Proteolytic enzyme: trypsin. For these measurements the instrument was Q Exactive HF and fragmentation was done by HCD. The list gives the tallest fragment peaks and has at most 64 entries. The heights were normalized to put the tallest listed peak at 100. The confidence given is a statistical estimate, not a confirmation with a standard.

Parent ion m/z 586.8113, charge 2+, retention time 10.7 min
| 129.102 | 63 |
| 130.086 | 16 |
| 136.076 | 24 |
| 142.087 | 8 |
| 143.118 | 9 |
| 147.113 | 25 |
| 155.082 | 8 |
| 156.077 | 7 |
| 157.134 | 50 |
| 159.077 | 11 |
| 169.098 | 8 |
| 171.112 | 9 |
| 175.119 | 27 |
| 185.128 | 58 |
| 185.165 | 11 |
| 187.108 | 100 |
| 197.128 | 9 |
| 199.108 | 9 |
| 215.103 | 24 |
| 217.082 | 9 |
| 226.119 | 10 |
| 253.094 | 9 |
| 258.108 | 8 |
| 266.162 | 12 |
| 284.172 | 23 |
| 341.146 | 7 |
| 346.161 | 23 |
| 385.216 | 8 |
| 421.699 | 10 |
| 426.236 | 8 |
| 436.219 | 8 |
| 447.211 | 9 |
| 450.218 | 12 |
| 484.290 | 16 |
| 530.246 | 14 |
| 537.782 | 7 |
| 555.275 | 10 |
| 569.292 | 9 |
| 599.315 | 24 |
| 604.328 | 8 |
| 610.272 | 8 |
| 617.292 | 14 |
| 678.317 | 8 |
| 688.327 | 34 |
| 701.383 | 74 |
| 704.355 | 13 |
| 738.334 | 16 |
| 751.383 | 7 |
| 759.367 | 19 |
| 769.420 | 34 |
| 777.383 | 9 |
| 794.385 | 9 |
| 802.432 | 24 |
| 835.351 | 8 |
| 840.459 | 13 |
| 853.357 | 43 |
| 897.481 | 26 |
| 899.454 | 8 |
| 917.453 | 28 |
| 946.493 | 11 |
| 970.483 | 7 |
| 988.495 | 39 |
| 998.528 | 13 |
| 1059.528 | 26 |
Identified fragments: 129.102 -> y1-H2O, 130.086 -> y1-NH3, 147.113 -> y1, 157.134 -> a2, 185.128 -> b2, 226.119 -> int PGA, 258.108 -> int AAD, 426.236 -> int PGATV, 555.275 -> int PGATVE, 569.292 -> b6, 604.328 -> y6, 701.383 -> y7, 802.432 -> y8, 899.454 -> y9-H2O, 917.453 -> y9, 970.483 -> y10-H2O, 988.495 -> y10, 1059.528 -> y11
Interpretation: IAADTPGATVEK, probability 0.99
PTMs: none; Calculated mass: 1171.6085 Da; Precursor error: -0.4 ppm; Explained intensity: 39%; Bonds covered: 7 of 11